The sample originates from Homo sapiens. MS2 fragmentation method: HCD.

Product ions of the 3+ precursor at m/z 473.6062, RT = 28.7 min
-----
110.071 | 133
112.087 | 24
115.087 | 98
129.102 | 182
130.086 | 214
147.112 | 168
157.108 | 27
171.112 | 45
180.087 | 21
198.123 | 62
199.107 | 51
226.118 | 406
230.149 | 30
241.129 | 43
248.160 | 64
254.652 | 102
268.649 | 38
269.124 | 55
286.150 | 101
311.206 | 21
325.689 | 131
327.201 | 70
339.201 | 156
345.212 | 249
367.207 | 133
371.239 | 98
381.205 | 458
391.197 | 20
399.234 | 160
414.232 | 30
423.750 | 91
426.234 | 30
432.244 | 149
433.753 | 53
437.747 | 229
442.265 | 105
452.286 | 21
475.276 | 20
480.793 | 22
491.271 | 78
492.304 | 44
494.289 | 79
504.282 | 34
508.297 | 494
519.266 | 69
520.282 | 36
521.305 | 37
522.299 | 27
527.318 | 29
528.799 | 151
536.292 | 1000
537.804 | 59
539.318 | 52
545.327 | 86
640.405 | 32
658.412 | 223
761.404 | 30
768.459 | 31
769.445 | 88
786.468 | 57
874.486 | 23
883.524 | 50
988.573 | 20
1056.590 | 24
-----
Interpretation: RELHPQLLSPTK, confident, 99%
Mods: none; Precursor mass error: -5.2 ppm; Explained intensity: 85%; Cleavages seen: 10 of 11; Species: Homo sapiens; Observed mass: 1417.797 Da; Order taken from the database: R1-E2
Matched peaks: [(147.11, "y1 +K"), (248.16, "y2 +T"), (345.21, "y3 +P"), (432.24, "y4 +S"), (545.33, "y5 +L"), (658.41, "y6 +L"), (786.47, "y7 +Q"), (883.52, "y8 +P"), (442.27, "y8++"), (286.15, "b2 +RE"), (399.23, "b3 +L"), (536.29, "b4 +H"), (268.65, "b4++"), (761.40, "b6 +PQ"), (381.21, "b6++"), (874.49, "b7 +L"), (437.75, "b7++"), (494.29, "b8++ +L"), (537.80, "b9++ +S"), (129.10, "y1-H2O"), (130.09, "y1-NH3"), (230.15, "y2-H2O"), (327.20, "y3-H2O"), (414.23, "y4-H2O"), (527.32, "y5-H2O"), (640.41, "y6-H2O"), (768.46, "y7-H2O"), (769.45, "y7-NH3"), (433.75, "y8-NH3++"), (269.12, "b2-NH3"), (519.27, "b4-NH3"), (1056.59, "b9-H2O"), (528.80, "b9-H2O++"), (371.24, "a3"), (508.30, "a4"), (171.11, "int PT-CO"), (198.12, "int PQ-CO"), (199.11, "int PT"), (226.12, "int PQ"), (339.20, "int PQL"), (452.29, "int PQLL"), (539.32, "int PQLLS"), (110.07, "imm. H"), (112.09, "imm. R-NH3")]